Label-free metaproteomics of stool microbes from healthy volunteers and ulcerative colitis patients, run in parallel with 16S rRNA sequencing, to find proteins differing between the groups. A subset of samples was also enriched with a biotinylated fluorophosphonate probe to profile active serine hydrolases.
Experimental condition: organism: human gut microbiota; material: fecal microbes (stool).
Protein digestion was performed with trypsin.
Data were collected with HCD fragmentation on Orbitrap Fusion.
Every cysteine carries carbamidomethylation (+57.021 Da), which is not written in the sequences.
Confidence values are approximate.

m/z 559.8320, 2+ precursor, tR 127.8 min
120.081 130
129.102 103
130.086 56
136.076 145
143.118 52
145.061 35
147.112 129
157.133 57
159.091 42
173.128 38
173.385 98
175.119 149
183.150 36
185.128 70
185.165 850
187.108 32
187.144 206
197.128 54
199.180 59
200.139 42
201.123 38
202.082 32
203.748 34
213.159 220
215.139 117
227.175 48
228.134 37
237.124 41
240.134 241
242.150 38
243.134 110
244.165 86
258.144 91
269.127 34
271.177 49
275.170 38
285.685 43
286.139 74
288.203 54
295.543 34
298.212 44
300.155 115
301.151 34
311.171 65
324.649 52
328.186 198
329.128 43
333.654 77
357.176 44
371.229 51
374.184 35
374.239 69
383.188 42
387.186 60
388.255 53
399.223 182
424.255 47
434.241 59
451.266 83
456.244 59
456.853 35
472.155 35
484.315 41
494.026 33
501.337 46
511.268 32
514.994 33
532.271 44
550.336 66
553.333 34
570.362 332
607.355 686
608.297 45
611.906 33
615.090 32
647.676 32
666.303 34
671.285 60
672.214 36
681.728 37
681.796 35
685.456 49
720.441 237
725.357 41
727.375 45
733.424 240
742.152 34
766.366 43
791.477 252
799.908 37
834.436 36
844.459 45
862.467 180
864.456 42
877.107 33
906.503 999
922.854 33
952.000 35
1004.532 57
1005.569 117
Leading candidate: LVDAIGVYLR - probable
Modifications: none | Molecular formula: C52H87N13O14 | Calculated monoisotopic mass: 1117.6495 Da | Mass error: -0.1 ppm | Bond coverage: 9 of 9 | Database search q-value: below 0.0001
Fragment assignments: y1+ +R (175.119), y2+ +L (288.203), y3+ +Y (451.266), y4+ +V (550.336), y5+ +G (607.355), y6+ +I (720.441), y7+ +A (791.477), y8+ +D (906.503), y9+ +V (1005.569), b2+ +LV (213.159), b3+ +D (328.186), b4+ +A (399.223), y2-NH3+ (271.177), y3-NH3+ (434.241), a2+ (185.165), a4+ (371.229), AI-CO internal (157.133), AI internal (185.128), AIG internal (242.150), VDA internal (286.139), DAI internal (300.155), DAIG internal (357.176), Y immonium (136.076)